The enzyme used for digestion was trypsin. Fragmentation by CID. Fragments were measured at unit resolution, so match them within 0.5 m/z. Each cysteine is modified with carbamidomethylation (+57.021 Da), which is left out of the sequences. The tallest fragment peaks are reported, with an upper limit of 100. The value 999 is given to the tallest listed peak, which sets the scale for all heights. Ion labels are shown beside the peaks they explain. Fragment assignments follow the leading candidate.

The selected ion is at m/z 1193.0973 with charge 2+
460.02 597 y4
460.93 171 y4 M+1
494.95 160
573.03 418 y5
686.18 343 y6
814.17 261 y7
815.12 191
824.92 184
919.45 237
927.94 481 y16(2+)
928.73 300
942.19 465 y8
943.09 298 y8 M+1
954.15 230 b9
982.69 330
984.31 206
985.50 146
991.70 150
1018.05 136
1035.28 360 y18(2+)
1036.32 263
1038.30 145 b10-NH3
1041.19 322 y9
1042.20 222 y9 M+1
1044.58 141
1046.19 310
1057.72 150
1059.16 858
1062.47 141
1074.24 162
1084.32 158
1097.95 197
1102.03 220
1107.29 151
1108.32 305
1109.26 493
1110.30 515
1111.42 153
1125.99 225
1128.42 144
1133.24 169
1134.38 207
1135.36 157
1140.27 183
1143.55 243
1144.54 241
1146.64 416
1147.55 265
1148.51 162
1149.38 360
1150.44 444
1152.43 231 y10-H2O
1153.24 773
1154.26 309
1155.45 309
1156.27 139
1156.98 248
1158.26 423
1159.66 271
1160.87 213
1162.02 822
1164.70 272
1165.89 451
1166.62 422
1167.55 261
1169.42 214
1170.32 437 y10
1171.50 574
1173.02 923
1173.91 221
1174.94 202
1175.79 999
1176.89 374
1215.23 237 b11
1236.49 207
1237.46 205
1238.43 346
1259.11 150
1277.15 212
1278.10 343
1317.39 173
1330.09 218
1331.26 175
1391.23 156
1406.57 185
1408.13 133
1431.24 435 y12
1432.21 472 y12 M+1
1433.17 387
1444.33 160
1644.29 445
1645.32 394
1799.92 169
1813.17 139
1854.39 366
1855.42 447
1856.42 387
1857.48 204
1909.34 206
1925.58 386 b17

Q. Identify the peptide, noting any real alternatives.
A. DTVSQPINVTCEVQQLLGNNR
Assignment confidence: almost certain, 99%

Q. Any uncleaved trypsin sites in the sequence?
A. Missed cleavages: none.